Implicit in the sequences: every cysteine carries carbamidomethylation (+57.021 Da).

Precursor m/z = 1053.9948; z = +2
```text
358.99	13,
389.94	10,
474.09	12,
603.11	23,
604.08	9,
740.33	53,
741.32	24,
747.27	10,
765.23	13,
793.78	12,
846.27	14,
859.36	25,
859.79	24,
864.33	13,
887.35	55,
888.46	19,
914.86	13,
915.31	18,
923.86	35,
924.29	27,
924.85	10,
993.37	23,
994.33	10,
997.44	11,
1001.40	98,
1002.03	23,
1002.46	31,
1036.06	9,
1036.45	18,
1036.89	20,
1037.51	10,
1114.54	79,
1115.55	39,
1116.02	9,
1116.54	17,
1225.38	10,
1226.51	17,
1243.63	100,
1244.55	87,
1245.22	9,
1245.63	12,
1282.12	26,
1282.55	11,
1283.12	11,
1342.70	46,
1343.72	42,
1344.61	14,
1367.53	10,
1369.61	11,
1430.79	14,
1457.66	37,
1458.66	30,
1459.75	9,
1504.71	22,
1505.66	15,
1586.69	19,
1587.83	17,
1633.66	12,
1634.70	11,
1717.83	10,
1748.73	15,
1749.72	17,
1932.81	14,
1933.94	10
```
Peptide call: LFEMEDVELNFHEDALR, probability 99%
Modified residues: none
Formula: C93H139N23O31S
Precursor mass error: +1.1 ppm
Cleavages seen: 15 of 16
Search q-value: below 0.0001
Neutral mass: 2105.975 Da
Residues the ladder does not order: A15-L16
Peaks accounted for:
ion	m/z
y10	1243.63
y8	1001.40
y10 isotope	1244.55
y9	1114.54
y7	887.35
y6	740.33
y11	1342.70
y11 isotope	1343.72
y9 isotope	1115.55
y12	1457.66
y15^2	923.86
y12 isotope	1458.66
y14^2	859.36
y6 isotope	741.32
b8	993.37
b12	1504.71
y7 isotope	888.46
y13	1586.69
b14 isotope	1749.72
y13 isotope	1587.83
y10-NH3	1226.51
b12 isotope	1505.66
b14	1748.73
b7-H2O	846.27
b16	1932.81
y15-H2O^2	914.86
b7	864.33
b6	765.23
b13	1633.66
y4	474.09
y13^2	793.78
y16^2	997.44
b13 isotope	1634.70
b6-H2O	747.27
b8 isotope	994.33
b11	1367.53
y14	1717.83
b16 isotope	1933.94

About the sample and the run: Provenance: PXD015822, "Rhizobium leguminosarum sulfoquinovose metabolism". organism=Rhizobium cf. leguminosarum. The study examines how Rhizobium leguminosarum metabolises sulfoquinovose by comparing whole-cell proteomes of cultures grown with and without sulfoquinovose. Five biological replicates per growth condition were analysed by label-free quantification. Sample conditions: material: whole cell lysate; treatment: sulfoquinovose. The proteins were cleaved with trypsin. The spectra come from LTQ Orbitrap Elite, and fragmentation was by CID. Expect fragment mass errors of up to 0.5 m/z.